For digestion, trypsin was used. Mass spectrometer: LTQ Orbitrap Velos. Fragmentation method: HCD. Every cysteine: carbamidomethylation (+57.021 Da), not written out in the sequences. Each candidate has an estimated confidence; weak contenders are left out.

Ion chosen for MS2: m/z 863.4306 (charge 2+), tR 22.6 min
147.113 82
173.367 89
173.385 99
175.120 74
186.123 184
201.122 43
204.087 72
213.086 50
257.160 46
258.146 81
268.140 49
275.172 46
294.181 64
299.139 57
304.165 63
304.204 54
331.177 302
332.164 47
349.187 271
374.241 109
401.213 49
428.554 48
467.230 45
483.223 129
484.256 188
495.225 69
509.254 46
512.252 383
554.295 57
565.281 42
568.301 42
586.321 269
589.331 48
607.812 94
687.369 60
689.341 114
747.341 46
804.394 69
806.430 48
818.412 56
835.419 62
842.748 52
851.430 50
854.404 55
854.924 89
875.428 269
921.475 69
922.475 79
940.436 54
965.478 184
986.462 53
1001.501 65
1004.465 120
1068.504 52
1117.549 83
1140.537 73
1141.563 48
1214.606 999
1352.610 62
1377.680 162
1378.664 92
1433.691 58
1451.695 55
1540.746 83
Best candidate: GKYYPLEGMTPDVQK
Probability correct: 0.99
Chemical formula: C78H120N18O24S; Neutral mass: 1724.847 Da; Residues the ladder does not order: G1-K2, P11-D12
Fragment ions:
147.113 82 y_1
173.367 89 unassigned
173.385 99 unassigned
175.120 74 unassigned
186.123 184 b_2
201.122 43 unassigned
204.087 72 unassigned
213.086 50 PD internal
257.160 46 y_2-H2O
258.146 81 y_2-NH3
268.140 49 unassigned
275.172 46 y_2
294.181 64 unassigned
299.139 57 unassigned
304.165 63 unassigned
304.204 54 unassigned
331.177 302 b_3-H2O
332.164 47 b_3-NH3
349.187 271 b_3
374.241 109 y_3
401.213 49 unassigned
428.554 48 unassigned
467.230 45 unassigned
483.223 129 unassigned
484.256 188 a_4
495.225 69 b_4-NH3
509.254 46 unassigned
512.252 383 b_4
554.295 57 unassigned
565.281 42 unassigned
568.301 42 y_5-H2O
586.321 269 y_5
589.331 48 unassigned
607.812 94 y_11 2+
687.369 60 y_6
689.341 114 y_12 2+
747.341 46 unassigned
804.394 69 unassigned
806.430 48 unassigned
818.412 56 y_7
835.419 62 unassigned
842.748 52 unassigned
851.430 50 b_7
854.404 55 unassigned
854.924 89 prec-NH3 2+
875.428 269 y_8
921.475 69 unassigned
922.475 79 unassigned
940.436 54 unassigned
965.478 184 unassigned
986.462 53 y_9-H2O
1001.501 65 unassigned
1004.465 120 y_9
1068.504 52 unassigned
1117.549 83 y_10
1140.537 73 b_10
1141.563 48 unassigned
1214.606 999 y_11
1352.610 62 b_12
1377.680 162 y_12
1378.664 92 unassigned
1433.691 58 b_13-H2O
1451.695 55 b_13
1540.746 83 y_13